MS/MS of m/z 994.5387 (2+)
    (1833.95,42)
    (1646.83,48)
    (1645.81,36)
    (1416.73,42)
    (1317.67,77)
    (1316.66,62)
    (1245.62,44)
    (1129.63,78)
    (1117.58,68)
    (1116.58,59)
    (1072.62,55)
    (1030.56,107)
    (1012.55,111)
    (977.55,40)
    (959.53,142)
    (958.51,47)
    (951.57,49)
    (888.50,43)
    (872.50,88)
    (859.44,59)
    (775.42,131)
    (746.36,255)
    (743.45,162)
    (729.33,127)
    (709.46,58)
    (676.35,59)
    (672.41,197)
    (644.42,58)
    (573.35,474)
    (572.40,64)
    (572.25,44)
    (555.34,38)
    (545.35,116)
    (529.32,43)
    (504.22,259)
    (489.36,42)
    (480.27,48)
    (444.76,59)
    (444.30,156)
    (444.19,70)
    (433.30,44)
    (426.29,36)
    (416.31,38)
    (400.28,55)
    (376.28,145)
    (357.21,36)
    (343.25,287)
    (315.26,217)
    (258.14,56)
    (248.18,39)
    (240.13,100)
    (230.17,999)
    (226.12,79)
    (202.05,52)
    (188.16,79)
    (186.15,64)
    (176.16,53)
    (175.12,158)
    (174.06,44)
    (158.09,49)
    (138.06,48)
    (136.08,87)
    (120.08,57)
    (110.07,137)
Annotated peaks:
- 175.12: y1
- 746.36: y5
- 859.44: y6
- 958.51: y7
- 1116.58: y9
- 1245.62: y10
- 1316.66: y11
- 1645.81: y14
- 343.25: b1
- 444.30: b2
- 573.35: b3
- 672.41: b4
- 743.45: b5
- 872.50: b6
- 959.53: b7
- 1030.56: b8
- 1129.63: b9
- 158.09: y1-NH3
- 504.22: y3-NH3
- 729.33: y5-NH3
- 426.29: b2-H2O
- 555.34: b3-H2O
- 1012.55: b8-H2O
- 315.26: a1
- 416.31: a2
- 545.35: a3
- 644.42: a4
- 226.12: int(PQ)
- 240.13: int(SAV-H2O)
- 258.14: int(SAV)
- 444.19: int(PQW(diox))
- 572.25: int(PQW(diox)Q)
- 230.17: cleaved tag
- 1117.58: y9 iso1
- 1317.67: y11 iso1
Peptide call: (tmt)-LTEVAESAVIPQW(diox)QR - 85%; alternatively something else - 15%
Modified residues: a TMT 6/10/11-plex tag on the N-terminus and dioxidation on W13 | Elemental formula: C85[13C]4H143N22[15N]O28 | Precursor error: +2.6 ppm | Intensity explained: 74% | Backbone bonds with an ion: 11 of 14 | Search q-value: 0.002 | From protein: Alanine--tRNA ligase, mitochondrial (Aars2, Q14CH7) | Protein positions: 822-836 | Species: Mus musculus | Observed mass: 1987.063 Da | Residues whose order the peaks leave open: P11-Q14

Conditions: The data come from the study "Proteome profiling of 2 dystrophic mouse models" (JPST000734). The sample derives from Mus musculus. The peptides come from proteins digested with trypsin. Fragmentation: HCD; instrument: Q Exactive.